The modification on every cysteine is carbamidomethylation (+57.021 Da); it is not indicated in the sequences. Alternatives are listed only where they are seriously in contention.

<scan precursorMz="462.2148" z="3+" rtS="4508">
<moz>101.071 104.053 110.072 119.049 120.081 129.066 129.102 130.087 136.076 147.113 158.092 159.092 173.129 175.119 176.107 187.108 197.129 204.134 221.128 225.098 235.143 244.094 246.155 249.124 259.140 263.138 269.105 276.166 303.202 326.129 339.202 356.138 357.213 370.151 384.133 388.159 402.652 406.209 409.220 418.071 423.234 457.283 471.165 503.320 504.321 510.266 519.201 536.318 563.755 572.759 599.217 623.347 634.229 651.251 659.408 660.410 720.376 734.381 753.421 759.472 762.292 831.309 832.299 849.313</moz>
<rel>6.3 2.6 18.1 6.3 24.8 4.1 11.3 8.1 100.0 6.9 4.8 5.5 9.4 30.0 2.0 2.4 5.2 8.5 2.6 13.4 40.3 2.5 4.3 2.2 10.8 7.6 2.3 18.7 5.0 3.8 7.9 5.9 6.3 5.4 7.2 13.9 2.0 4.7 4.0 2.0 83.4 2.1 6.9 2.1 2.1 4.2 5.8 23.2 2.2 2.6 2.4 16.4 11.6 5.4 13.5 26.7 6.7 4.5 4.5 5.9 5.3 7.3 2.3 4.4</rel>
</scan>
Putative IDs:
1) YSHMDQSLFTR, confident
PTMs: none | Elemental formula: C60H89N17O19S | Monoisotopic mass: 1383.6241 Da | Mass error: -1.1 ppm | Explained intensity: 66% | Cleavages seen: 8 of 10 | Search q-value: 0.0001 | Measured neutral mass: 1383.623 Da
Labelled peaks: 175.119 y1, 276.166 y2, 423.234 y3, 536.318 y4, 623.347 y5, 388.159 b3, 519.201 b4, 634.229 b5, 762.292 b6, 849.313 b7, 158.092 y1-NH3, 259.140 y2-NH3, 406.209 y3-NH3, 734.381 y6-NH3, 370.151 b3-H2O, 831.309 b7-H2O, 832.299 b7-NH3, 221.128 internal-FT-CO, 225.098 internal-SH, 244.094 internal-DQ, 249.124 internal-FT, 269.105 internal-HM, 356.138 internal-SHM, 384.133 internal-HMD, 471.165 internal-SHMD, 101.071 Imm-Q, 104.053 Imm-M, 110.072 Imm-H, 120.081 Imm-F, 136.076 Imm-Y

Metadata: The peptides come from proteins digested with trypsin. The instrument was Q Exactive.